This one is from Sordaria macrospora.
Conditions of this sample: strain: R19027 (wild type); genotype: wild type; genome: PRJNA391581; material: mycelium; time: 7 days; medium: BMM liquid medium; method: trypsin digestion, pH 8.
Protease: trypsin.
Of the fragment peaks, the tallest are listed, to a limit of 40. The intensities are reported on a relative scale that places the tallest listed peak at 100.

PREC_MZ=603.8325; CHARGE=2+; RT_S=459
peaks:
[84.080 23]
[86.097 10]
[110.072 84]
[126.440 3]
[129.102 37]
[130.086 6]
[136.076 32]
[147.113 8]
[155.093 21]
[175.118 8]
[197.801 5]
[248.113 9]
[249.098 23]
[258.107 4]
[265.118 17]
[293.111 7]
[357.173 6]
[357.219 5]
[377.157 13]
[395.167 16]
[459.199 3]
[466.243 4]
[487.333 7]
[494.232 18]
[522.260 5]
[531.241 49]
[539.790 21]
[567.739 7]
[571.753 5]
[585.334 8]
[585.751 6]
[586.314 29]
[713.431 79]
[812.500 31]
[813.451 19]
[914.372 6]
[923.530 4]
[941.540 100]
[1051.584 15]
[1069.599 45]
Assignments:
y8: 941.54
imm. H: 110.07
y6: 713.43
y9: 1069.60
y1-H2O: 129.10
y7: 812.50
b2-NH3: 249.10
imm. K-NH3: 84.08
b4: 494.23
b3: 395.17
y9-H2O: 1051.58
b3-H2O: 377.16
imm. L/I: 86.10
b2-H2O: 248.11
y1: 147.11
y4: 487.33
y1-NH3: 130.09
y6(2+): 357.22
b9-NH3(2+): 522.26
y8-H2O: 923.53
a4: 466.24
int(QE): 258.11
Leading candidate: HQEVPEALRK (confidence 99%)
Elemental formula: C52H87N17O16
Monoisotopic mass: 1205.6517 Da
Precursor mass error: -1.0 ppm
Bonds covered: 6 of 9
Protein match: Uncharacterized protein (SMACR_05977, A0A8S8ZUR8)
Location: 180-189
Taxon: Sordaria macrospora
Observed mass: 1205.650 Da
Residues whose order the peaks leave open: P5-E6, A7-R9